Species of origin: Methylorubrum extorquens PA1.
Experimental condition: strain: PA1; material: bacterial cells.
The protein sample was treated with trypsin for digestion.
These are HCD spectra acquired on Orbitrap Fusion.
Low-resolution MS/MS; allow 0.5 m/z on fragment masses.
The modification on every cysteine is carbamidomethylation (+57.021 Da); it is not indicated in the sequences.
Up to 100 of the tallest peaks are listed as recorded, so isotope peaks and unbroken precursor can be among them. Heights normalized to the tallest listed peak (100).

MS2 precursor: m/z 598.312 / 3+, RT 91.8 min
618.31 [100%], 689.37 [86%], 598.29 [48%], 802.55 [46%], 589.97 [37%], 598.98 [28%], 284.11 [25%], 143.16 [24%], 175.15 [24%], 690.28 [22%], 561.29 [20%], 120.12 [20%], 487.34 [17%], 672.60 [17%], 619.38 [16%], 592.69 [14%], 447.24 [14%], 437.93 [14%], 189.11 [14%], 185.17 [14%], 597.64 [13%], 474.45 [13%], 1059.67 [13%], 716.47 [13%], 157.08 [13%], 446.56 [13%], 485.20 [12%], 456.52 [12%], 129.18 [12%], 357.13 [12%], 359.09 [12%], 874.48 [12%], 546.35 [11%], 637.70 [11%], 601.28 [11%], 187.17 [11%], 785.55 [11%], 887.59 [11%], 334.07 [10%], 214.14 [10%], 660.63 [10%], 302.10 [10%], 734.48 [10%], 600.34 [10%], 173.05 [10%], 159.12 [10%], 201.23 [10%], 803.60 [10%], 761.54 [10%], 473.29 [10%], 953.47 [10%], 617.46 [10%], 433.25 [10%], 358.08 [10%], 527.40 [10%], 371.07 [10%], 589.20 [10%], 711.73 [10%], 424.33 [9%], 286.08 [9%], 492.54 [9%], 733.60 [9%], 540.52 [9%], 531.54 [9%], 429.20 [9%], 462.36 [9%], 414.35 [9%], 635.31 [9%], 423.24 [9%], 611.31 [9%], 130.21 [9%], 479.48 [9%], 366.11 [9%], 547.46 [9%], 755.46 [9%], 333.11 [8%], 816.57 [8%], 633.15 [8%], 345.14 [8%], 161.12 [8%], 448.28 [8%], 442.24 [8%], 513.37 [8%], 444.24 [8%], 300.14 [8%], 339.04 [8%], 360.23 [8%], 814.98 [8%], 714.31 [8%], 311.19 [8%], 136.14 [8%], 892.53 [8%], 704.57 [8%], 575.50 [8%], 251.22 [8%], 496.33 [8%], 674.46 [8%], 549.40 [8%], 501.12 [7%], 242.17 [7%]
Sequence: STIFDAVGTVLAGNNASR
Probability: 0.99
Modified residues: none | Calculated mass: 1791.9115 Da | Matched intensity: 36% | Backbone bonds with an ion: 12 of 17 | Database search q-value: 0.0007 | Residues the ladder does not order: S1-T2, F4-A6, G8-T9, A16-S17
Fragment assignments:
m/z 120.12: imm. F
m/z 161.12: a2
m/z 175.15: y1
m/z 189.11: b2
m/z 302.10: b3
m/z 333.11: y3
m/z 429.20: y4-H2O
m/z 447.24: y4
m/z 496.33: b10^2
m/z 561.29: y5
m/z 600.34: y6-H2O
m/z 601.28: y6-NH3
m/z 618.31: y6
m/z 619.38: y6 M+1
m/z 635.31: b6
m/z 689.37: y7
m/z 690.28: y7 M+1
m/z 734.48: b7
m/z 802.55: y8
m/z 803.60: y8 M+1
m/z 874.48: b9-H2O
m/z 892.53: b9
m/z 1059.67: y11